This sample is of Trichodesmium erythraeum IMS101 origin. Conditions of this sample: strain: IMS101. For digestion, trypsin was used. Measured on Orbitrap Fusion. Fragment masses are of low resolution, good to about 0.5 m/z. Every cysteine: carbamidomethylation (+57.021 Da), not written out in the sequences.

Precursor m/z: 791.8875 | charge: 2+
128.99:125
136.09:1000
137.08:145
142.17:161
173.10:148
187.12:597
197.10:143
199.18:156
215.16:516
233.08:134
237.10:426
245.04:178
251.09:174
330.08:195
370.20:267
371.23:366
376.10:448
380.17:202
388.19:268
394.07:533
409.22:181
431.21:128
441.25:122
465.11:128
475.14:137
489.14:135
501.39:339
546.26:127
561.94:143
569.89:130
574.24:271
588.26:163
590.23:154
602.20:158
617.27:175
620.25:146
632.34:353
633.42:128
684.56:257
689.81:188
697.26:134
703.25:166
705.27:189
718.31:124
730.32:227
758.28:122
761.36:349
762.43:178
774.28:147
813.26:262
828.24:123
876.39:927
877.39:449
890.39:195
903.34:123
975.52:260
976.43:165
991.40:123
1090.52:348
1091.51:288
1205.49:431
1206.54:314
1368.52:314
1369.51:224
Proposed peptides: {"LTYDDVDEMLQLK": "near certain, 99%"}
Modifications: none
Intensity explained: 55%
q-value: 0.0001
From protein: Exoribonuclease II (Tery_3730, Q10Y88)
Protein positions: 386-398
Protein's organism: Trichodesmium erythraeum
Fragment annotation: [(128.99, "y1-H2O+"), (136.09, "immonium Y"), (187.12, "a2+"), (197.10, "b2-H2O+"), (215.16, "b2+"), (370.20, "y3-H2O+"), (371.23, "y3-NH3+"), (388.19, "y3+"), (465.11, "a4+"), (475.14, "b4-H2O+"), (501.39, "y4+"), (590.23, "b5-H2O+"), (632.34, "y5+"), (633.42, "y5+ 13C"), (761.36, "y6+"), (762.43, "y6+ 13C"), (876.39, "y7+"), (877.39, "y7+ 13C"), (975.52, "y8+"), (976.43, "y8+ 13C"), (1090.52, "y9+"), (1091.51, "y9+ 13C"), (1205.49, "y10+"), (1206.54, "y10+ 13C"), (1368.52, "y11+"), (1369.51, "y11+ 13C")]